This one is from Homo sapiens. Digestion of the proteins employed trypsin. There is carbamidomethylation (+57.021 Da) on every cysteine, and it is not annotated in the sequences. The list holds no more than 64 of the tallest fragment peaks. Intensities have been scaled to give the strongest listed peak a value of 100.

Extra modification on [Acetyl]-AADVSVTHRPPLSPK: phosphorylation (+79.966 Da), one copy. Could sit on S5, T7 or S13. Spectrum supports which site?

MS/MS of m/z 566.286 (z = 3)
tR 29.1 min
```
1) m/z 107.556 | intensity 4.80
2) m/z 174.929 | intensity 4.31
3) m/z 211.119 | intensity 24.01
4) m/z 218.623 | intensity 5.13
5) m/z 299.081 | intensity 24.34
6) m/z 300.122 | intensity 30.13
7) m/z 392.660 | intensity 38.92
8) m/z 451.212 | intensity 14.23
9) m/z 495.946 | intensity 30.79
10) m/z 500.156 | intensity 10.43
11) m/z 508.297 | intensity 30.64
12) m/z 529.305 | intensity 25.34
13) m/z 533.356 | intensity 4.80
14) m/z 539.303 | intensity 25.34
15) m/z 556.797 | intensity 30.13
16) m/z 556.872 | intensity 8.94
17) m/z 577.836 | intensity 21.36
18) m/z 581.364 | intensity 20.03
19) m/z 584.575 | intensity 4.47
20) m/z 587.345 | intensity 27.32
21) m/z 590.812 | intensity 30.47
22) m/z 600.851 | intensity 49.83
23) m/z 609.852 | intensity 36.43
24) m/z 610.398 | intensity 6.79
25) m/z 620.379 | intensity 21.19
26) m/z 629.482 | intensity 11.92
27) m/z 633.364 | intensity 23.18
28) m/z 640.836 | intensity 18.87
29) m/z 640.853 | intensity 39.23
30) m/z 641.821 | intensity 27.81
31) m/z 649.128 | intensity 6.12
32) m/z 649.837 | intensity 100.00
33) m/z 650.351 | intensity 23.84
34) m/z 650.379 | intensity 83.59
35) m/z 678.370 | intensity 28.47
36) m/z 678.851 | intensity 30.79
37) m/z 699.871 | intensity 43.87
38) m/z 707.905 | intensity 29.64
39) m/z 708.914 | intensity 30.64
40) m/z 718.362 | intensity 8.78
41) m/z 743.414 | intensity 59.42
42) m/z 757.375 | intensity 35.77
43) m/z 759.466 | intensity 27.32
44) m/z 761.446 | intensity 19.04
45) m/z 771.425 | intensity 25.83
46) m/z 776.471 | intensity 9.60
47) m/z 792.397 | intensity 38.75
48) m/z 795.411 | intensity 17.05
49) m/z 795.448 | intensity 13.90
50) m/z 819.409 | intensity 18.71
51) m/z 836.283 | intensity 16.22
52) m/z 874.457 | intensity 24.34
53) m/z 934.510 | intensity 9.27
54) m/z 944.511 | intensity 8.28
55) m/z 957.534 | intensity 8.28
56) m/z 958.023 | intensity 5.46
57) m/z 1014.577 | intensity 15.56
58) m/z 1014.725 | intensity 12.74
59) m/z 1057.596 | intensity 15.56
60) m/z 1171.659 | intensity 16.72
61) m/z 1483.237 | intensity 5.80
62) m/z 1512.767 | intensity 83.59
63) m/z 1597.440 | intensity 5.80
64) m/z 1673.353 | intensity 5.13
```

The modified site is S13, giving [Acetyl]-AADVSVTHRPPLS[Phospho]PK. The ion evidence from y(6) at 718.362 and y(7) at 874.457 matches a modified S13 and not a modification on T7. When tested against y(9)++ at 556.797, y(6) at 718.362 and y(7) at 874.457, the placement at S13 holds and the placement at S5 does not.

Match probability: 99%
Fragment annotation: 300.122 b(3) | 556.797 y(9)++ | 600.851 y(11)-H3PO4++ | 620.379 y(6)-H3PO4 | 640.836 y(11)-H2O++ | 649.837 y(11)++ | 650.379 y(12)-H3PO4++ | 678.370 b(13)-H3PO4++ | 707.905 y(13)-H3PO4++ | 718.362 y(6) | 743.414 y(14)-H3PO4++ | 776.471 y(7)-H3PO4 | 792.397 y(14)++ | 874.457 y(7) | 1014.577 y(9)-H3PO4 | 1512.767 y(13)